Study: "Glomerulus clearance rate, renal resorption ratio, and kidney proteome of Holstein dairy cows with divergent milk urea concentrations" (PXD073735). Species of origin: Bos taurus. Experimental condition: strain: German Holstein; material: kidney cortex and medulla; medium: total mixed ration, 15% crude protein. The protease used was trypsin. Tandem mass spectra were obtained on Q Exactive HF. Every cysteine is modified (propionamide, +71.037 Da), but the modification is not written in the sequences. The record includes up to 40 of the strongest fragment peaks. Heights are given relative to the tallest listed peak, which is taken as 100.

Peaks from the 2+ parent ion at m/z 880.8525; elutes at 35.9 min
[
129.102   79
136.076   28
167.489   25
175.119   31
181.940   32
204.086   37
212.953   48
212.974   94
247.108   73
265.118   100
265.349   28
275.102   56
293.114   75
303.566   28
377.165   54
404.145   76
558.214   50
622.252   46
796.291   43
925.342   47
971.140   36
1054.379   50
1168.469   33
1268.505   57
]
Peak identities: 136.076 -> immonium Y, 265.118 -> a2, 275.102 -> b2-H2O, 293.114 -> b2, 377.165 -> y3, 404.145 -> b3-H2O, 622.252 -> y5, 796.291 -> y6, 925.342 -> y7, 1054.379 -> y8, 1268.505 -> y10
Ranking:
#1 EYEATLEECCAKDD	0.99
Formula: C71H109N17O31S2; Precursor error: -0.7 ppm; Matched intensity: 52%; Backbone bonds with an ion: 7 of 13; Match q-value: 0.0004; Observed mass: 1759.690 Da; Specificity: one end was not made by the enzyme; Residues whose order the peaks leave open: E1-Y2, E3-A4, T5-L6, C10-A11, K12-D14